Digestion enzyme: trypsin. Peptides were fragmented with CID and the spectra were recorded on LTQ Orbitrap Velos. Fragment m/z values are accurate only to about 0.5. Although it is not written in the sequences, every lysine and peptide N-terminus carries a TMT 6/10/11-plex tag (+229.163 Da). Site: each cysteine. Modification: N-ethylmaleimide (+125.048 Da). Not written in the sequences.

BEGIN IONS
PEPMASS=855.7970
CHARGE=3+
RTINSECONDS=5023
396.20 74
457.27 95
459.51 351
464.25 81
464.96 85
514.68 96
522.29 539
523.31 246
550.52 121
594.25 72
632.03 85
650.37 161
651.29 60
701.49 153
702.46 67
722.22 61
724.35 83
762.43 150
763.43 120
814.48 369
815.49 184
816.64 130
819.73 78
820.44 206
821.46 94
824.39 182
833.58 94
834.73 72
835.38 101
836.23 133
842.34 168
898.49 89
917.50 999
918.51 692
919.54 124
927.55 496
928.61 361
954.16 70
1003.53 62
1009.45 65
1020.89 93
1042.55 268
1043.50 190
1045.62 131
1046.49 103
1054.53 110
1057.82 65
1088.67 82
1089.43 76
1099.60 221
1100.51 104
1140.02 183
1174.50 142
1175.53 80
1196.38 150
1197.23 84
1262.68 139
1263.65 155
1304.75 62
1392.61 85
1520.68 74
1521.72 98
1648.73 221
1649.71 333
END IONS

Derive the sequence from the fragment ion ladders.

Neutral mass 2564.369 Da (precursor m/z 855.7970, 3+).

y ions in order from the C-terminus, measured from water plus a proton (19.018):
y(n) 522.29: +503.27 = an unresolved gap
y(n) 650.37: +128.08 = Q
y(n) 763.43: +113.06 = L/I
y(n) 820.44: +57.01 = G
y(n) 917.50: +97.06 = P
y(n) 1045.62: +128.12 = Q
y(n) 1174.50: +128.88 = E
From the final y ion to the whole peptide (MH+): 1390.88 = an unresolved gap

We read the b series from the N-terminus, starting from a proton (1.007):
b2 457.27: +456.26 = perhaps A + R, or L/I + N, or Q + V, after taking off the terminal +229.16 (order unknown)
b4 701.49: +244.22 = perhaps D + E, or F + P, or L/I + M, or M(+15.99) + P (order unknown)
b5 814.48: +112.99 = L/I
b6 927.55: +113.07 = L/I
b7 1042.55: +115.00 = D
b8 1099.60: +57.05 = G
b9 1262.68: +163.08 = Y
b11 1520.68: +258.00 = maybe E + E
b12 1648.73: +128.05 = Q

Joining the ladders at b 1262.68 and y 1174.50: 129.20 = E

What the steps support is [456.26 Da][244.22 Da]LLDGYEEQPGLQ[503.27 Da]; they leave the rest open. Any L could be I.

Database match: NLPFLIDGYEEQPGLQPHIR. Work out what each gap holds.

[TMT6plex]-NL accounts for the 456.26 gap (calc. 456.290).
PF accounts for the 244.22 gap (calc. 244.121).
PHIR accounts for the 503.27 gap (calc. 503.297).
Calculated mass 2564.359 Da; observed 2564.369 Da.

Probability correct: 0.99
Peak labels:
y8	917.50
y8 13C	918.51
y4	522.29
b6	927.55
b5	814.48
b6 13C	928.61
y8^2	459.51
b7	1042.55
y4 13C	523.31
b8	1099.60
b12	1648.73
y7	820.44
b7 13C	1043.50
b5 13C	815.49
b18^2	1140.02
y5	650.37
b4	701.49
b19^2	1196.38
y13^2	762.43
y10	1174.50
b9	1262.68
y9	1045.62
y6	763.43
b8 13C	1100.51
y9 13C	1046.49
b2	457.27
y7 13C	821.46
b9^2	632.03
b6^2	464.25
y10 13C	1175.53
y14^2	819.73
b11	1520.68
b4 13C	702.46
y5 13C	651.29